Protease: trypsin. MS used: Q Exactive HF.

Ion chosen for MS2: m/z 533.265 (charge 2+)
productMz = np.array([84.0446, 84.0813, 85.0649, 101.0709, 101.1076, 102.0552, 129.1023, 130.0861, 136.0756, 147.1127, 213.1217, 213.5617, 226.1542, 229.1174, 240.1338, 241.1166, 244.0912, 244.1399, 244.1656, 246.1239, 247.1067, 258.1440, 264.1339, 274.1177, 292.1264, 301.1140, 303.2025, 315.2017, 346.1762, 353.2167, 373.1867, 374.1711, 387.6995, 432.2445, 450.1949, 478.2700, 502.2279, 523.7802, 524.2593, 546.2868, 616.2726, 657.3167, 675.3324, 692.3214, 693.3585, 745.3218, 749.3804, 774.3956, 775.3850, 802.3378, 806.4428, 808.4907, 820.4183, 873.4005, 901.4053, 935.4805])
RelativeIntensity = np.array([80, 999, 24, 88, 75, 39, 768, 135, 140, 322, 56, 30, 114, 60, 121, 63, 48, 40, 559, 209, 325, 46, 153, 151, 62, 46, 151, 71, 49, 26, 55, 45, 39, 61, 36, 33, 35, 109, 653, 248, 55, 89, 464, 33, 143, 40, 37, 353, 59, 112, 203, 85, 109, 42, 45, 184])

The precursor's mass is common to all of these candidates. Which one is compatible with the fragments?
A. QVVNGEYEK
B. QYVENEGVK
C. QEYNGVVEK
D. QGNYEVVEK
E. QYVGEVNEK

B, which is QYVENEGVK.

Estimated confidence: almost certain, 99%
Annotation: y1 (147.11); y3 (303.20); y4 (432.24); y5 (546.29); y6 (675.33); y7 (774.40); y7^2+ (387.70); b2 (292.13); y1-18 (129.10); y1-17 (130.09); y6-18 (657.32); b2-18 (274.12); b3-18 (373.19); b3-17 (374.17); b4-18 (502.23); b5-18 (616.27); b6-18 (745.32); b7-18 (802.34); b8-18 (901.41); a1 (101.07); a2 (264.13); p-18^2+ (524.26); internal VE (229.12); internal EN (244.09); internal NEG (301.11); E-18 immonium (84.04); K-17 immonium (84.08); K immonium (101.11); E immonium (102.06); Y immonium (136.08)
Another precursor seems to contribute: KELSQYAPK (2+), giving y2 (244.17); b2 (258.14); y3 (315.20); y6 (693.36); b6 (749.38); y7 (806.44); b7 (820.42); y8 (935.48)